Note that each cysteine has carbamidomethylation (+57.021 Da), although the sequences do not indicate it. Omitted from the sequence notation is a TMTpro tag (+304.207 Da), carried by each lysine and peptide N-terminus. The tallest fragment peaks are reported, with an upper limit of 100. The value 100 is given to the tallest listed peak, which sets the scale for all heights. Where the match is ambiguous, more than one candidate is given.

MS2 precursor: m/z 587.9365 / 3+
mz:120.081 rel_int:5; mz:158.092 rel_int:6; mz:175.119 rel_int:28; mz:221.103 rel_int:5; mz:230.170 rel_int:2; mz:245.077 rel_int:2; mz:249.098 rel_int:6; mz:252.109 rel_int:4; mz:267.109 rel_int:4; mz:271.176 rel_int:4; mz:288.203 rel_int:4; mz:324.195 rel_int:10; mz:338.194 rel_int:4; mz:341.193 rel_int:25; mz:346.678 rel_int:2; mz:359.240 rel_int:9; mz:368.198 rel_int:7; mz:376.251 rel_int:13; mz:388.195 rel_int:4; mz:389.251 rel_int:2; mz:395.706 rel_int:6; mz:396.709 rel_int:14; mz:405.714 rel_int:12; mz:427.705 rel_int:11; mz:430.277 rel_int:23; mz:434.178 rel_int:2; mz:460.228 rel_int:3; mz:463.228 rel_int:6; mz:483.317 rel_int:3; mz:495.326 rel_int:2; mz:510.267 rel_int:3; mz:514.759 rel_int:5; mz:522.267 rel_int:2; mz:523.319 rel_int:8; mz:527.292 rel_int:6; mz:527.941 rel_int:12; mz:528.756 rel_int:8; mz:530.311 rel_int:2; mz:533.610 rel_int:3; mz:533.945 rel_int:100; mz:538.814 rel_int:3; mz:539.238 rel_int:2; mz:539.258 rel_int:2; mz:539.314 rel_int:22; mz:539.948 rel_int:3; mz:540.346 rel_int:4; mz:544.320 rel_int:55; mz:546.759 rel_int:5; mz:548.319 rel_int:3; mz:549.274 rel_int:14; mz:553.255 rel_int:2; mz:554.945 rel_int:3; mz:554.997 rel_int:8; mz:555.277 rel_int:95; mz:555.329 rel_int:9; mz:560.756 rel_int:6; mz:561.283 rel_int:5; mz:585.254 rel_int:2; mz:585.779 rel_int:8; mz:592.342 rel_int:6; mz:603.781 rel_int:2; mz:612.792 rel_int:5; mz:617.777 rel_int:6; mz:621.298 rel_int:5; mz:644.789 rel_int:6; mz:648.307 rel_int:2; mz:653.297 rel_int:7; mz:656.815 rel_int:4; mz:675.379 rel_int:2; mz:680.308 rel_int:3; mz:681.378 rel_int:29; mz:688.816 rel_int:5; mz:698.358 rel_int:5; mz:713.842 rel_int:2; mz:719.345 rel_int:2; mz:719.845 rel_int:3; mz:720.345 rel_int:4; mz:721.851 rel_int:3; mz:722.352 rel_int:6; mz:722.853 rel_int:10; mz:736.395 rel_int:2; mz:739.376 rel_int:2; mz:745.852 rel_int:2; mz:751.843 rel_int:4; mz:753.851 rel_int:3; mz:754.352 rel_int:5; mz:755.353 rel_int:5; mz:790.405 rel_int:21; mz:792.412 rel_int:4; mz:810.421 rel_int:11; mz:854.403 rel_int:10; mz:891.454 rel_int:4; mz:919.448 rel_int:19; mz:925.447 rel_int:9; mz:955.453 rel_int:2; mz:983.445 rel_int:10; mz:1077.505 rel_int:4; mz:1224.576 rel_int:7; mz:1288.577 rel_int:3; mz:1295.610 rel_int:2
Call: AFS(+79.97)M(+15.99)DEHNAALR [almost certain]
PTMs: phosphorylation on S3 and oxidation on M4
Elemental formula: C65[13C]7H114N19[15N]2O26PS
Theoretical neutral mass: 1760.7878 Da
Precursor mass error: -0.1 ppm
Matched intensity: 51%
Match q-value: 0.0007
Protein match: G-protein coupled receptor family C group 5 member B (GPRC5B, Q9NZH0)
Taxon: Homo sapiens
Neutral mass: 1760.788 Da
Order not fixed by the main ion series: S3-M4
Fragment assignments: 120.08 = imm. F, 158.09 = y1-NH3, 175.12 = y1, 245.08 = int(DE), 249.10 = int(EH-H2O), 252.11 = int(HN), 267.11 = int(EH), 271.18 = y2-NH3, 288.20 = y2, 341.19 = y6^2, 359.24 = y3, 376.25 = b1, 396.71 = y7-H2O^2, 405.71 = y7^2, 430.28 = y4, 463.23 = y8^2, 495.33 = a2, 523.32 = b2, 527.29 = y5-NH3, 544.32 = y5, 555.28 = precursor-H3PO4^3, 560.76 = b7-H3PO4^2, 592.34 = b3-H3PO4, 617.78 = b8-H3PO4^2, 644.79 = y11-H3PO4^2, 653.30 = b9-H3PO4^2, 681.38 = y6, 688.82 = b10-H3PO4^2, 739.38 = b4-H3PO4, 792.41 = y7-H2O, 810.42 = y7, 854.40 = b5-H3PO4, 925.45 = y8, 983.45 = b6-H3PO4, 1288.58 = y11-H3PO4

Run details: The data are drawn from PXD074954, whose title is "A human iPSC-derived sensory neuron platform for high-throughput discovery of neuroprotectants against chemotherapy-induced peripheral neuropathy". The sample under study is from Homo sapiens. Experimental condition: run type: fraction series; extract: Fe-NTA phosphopeptide enrichment; fraction: 11. Digestion protease: trypsin. Tandem mass spectra were obtained on Orbitrap Ascend by means of HCD fragmentation.